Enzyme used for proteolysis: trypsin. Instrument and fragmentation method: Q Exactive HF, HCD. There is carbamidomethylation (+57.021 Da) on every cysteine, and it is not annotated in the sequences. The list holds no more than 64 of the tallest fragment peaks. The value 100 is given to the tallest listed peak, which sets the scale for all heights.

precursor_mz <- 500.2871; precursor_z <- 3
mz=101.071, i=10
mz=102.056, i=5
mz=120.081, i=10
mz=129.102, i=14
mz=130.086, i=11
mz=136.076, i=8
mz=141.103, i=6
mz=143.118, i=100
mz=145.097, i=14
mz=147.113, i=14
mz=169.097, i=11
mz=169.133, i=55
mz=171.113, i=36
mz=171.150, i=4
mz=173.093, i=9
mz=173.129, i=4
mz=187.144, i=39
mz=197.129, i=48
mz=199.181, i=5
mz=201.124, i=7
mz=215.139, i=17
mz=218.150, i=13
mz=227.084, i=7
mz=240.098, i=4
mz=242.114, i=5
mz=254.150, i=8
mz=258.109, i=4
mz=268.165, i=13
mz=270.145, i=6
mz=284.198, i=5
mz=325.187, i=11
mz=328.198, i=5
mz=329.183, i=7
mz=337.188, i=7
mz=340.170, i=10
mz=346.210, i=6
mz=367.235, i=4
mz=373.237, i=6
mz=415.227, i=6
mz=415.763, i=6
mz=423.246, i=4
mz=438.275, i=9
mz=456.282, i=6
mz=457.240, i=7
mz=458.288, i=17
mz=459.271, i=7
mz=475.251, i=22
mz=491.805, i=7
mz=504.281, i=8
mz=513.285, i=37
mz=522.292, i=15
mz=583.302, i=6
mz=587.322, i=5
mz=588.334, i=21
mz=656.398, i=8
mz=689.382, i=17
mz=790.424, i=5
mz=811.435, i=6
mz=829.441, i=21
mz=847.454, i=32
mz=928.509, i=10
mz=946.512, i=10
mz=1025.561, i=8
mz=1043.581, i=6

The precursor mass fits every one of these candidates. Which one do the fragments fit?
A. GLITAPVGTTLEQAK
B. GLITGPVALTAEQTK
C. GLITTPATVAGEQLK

GLITAPVGTTLEQAK, candidate A.

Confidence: confident
Ions assigned: 101.071 = imm Q, 102.056 = imm E, 129.102 = y1-H2O, 130.086 = y1-NH3, 141.103 = int(AP-CO), 143.118 = a2, 145.097 = int(TA-CO), 147.113 = y1, 169.097 = int(AP), 169.133 = int(PV-CO), 171.113 = b2, 173.093 = int(TA), 187.144 = int(IT-CO), 197.129 = int(PV), 201.124 = y2-NH3, 215.139 = int(IT), 218.150 = y2, 240.098 = int(EQ-H2O), 254.150 = int(PVG), 258.109 = int(EQ), 268.165 = int(APV), 270.145 = int(TAP), 284.198 = b3, 325.187 = int(APVG), 328.198 = y3-H2O, 329.183 = y3-NH3, 346.210 = y3, 367.235 = b4-H2O, 415.227 = y8-H2O 2+, 438.275 = b5-H2O, 456.282 = b5, 457.240 = y4-H2O, 475.251 = y4, 513.285 = y10-H2O 2+, 522.292 = y10 2+, 588.334 = y5, 689.382 = y6, 790.424 = y7, 829.441 = y8-H2O, 847.454 = y8, 928.509 = y9-H2O, 946.512 = y9, 1025.561 = y10-H2O, 1043.581 = y10